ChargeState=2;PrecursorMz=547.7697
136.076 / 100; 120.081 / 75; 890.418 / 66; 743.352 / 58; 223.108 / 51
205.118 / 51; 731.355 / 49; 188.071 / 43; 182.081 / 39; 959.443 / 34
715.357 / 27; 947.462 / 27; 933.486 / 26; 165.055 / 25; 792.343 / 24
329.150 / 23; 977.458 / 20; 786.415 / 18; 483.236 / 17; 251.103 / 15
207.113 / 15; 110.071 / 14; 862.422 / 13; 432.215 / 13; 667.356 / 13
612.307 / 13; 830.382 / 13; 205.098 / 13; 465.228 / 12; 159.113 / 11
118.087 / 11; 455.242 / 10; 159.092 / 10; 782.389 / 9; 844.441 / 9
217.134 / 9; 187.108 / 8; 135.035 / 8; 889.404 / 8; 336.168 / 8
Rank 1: FPTHPYFSV [almost certain, 99%]
PTMs: none
Molecular formula: C55H71N11O13
Theoretical neutral mass: 1093.5233 Da
Error: +1.4 ppm
Intensity explained: 62%
Bonds covered: 5 of 8
Protein's organism: Homo sapiens
Neutral mass: 1093.525 Da
Order not shown by the fragments: P2-H4, P5-Y6
What each peak is:
- imm H, 110.071
- y1, 118.087
- imm F, 120.081
- imm Y, 136.076
- y2-H2O, 187.108
- y2, 205.118
- a2, 217.134
- PTH internal, 336.168
- a4, 455.242
- b4-H2O, 465.228
- b4, 483.236
- y5, 612.307
- a6, 715.357
- y6-H2O, 731.355
- b6, 743.352
- a7, 862.422
- b7, 890.418
- y8, 947.462
- b8-H2O, 959.443
- b8, 977.458

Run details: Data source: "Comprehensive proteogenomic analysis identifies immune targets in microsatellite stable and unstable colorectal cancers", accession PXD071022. Sampled organism(s): Homo sapiens. Sample conditions: material: primary tumor tissue (colon); clinical group: colorectal adenocarcinoma; extract: HLA class I peptides (W6/32 immunoprecipitation). The peptides were not produced by a protease digestion step. What were the spectra measured on? Orbitrap Ascend.